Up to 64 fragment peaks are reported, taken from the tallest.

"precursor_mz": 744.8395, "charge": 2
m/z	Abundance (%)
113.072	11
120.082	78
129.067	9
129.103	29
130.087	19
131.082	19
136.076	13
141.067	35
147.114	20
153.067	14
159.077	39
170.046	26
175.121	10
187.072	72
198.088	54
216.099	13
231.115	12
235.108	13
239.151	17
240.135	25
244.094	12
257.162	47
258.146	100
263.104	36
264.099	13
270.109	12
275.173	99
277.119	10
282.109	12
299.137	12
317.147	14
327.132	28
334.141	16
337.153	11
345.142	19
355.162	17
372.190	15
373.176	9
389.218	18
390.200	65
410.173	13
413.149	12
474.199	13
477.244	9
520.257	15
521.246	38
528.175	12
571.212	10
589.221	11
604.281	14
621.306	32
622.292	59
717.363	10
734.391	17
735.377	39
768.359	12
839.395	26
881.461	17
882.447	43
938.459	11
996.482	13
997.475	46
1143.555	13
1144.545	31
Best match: GTGEFDFLTMN[Deamidated]QK - confident
Formula: C65H97N15O23S
Error: +2.8 ppm
Share of listed intensity explained: 73%
Source protein: Stabilizer of axonemal microtubules 5 (SAXO5, Q8NA69)
Protein positions: 400-412
Species: Homo sapiens
Measured neutral mass: 1487.664 Da
Residues the ladder does not order: G1-T2
Matched peaks: 258.146 (y_2-NH3); 275.173 (y_2); 120.082 (imm. F); 187.072 (int. GE); 390.200 (y_3); 622.292 (y_5); 198.088 (b_3-H2O); 257.162 (y_2-H2O); 997.475 (y_8); 882.447 (y_7); 159.077 (b_2); 735.377 (y_6); 521.246 (y_4); 263.104 (int. FD); 141.067 (b_2-H2O); 1144.545 (y_9); 129.103 (y_1-H2O); 327.132 (b_4-H2O); 147.114 (y_1); 130.087 (y_1-NH3); 345.142 (b_4); 131.082 (a_2); 334.141 (int. GEF); 372.190 (y_3-H2O); 317.147 (a_4); 604.281 (y_5-H2O); 235.108 (int. FD-CO); 410.173 (int. FDF); 474.199 (b_5-H2O); 216.099 (b_3); 244.094 (int. N[Deamidated]Q); 717.363 (y_6-H2O); 277.119 (int. EF); 373.176 (y_3-NH3)

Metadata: Taxon: Homo sapiens. Cleavage enzyme: trypsin. Fragmentation | HCD.